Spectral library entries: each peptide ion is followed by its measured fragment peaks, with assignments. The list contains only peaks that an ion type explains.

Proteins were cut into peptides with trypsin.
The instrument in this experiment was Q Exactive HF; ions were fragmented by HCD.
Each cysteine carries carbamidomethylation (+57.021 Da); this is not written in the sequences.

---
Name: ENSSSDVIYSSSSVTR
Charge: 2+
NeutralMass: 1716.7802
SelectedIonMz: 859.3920
peakList:
  102.055: 2.1  # a1
  175.118: 8.3  # y1
  202.081: 2.3  # int. NS
  216.096: 2.4  # a2
  226.081: 15.8  # b2-H2O
  244.091: 10.3  # b2
  259.137: 2.3  # y2-NH3
  272.086: 2.3  # int. SSD-H2O
  276.165: 4.8  # y2
  290.096: 2.7  # int. SSD
  313.112: 11.4  # b3-H2O
  331.123: 3.5  # b3
  375.233: 2.1  # y3
  377.129: 3.4  # int. SSSD
  400.144: 11.7  # b4-H2O
  401.127: 1.9  # b4-NH3
  462.266: 2.4  # y4
  487.177: 4.0  # b5-H2O
  549.295: 7.1  # y5
  602.200: 8.9  # b6-H2O
  620.210: 2.9  # b6
  636.328: 12.7  # y6
  691.289: 2.2  # a7
  701.271: 8.1  # b7-H2O
  702.256: 6.1  # b7-NH3
  719.280: 4.4  # b7
  723.358: 38.1  # y7
  886.421: 100.0  # y8
  981.494: 2.0  # y9-H2O
  999.504: 81.3  # y9
  1080.562: 1.9  # y10-H2O
  1098.569: 17.2  # y10
  1213.600: 19.7  # y11
  1300.630: 19.2  # y12
  1387.663: 13.4  # y13
  1474.694: 9.2  # y14
Estimated probability: 90%

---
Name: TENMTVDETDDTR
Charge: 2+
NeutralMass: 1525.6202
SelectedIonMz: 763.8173
peakList:
  104.053: 3.8  # imm M
  158.092: 2.9  # y1-NH3
  175.118: 14.0  # y1
  203.103: 54.4  # a2
  213.087: 5.7  # b2-H2O
  218.095: 15.9  # int. NM-CO
  226.083: 4.7  # int. EN-H2O
  231.097: 71.7  # b2
  233.096: 3.2  # int. MT
  244.092: 3.5  # int. EN
  246.090: 16.2  # int. NM
  259.140: 2.8  # y2-NH3
  276.166: 100.0  # y2
  317.144: 3.5  # a3
  327.129: 3.7  # b3-H2O
  329.127: 17.3  # int. NMT-H2O
  345.140: 59.6  # b3
  347.137: 6.8  # int. NMT
  391.192: 14.1  # y3
  458.170: 5.5  # b4-H2O
  476.180: 6.7  # b4
  506.219: 5.4  # y4
  559.217: 7.5  # b5-H2O
  607.268: 20.1  # y5
  639.766: 3.0  # y11-H2O^2
  658.288: 5.3  # b6-H2O
  718.297: 8.4  # y6-H2O
  736.310: 38.2  # y6
  833.326: 2.9  # y7-H2O
  851.337: 91.4  # y7
  950.406: 75.7  # y8
  1033.437: 3.9  # y9-H2O
  1051.453: 90.5  # y9
  1164.479: 4.3  # y10-H2O
  1182.493: 20.3  # y10
  1279.511: 6.5  # y11-NH3
  1296.538: 22.5  # y11
  1297.538: 26.1  # y11+i
Estimated probability: 99%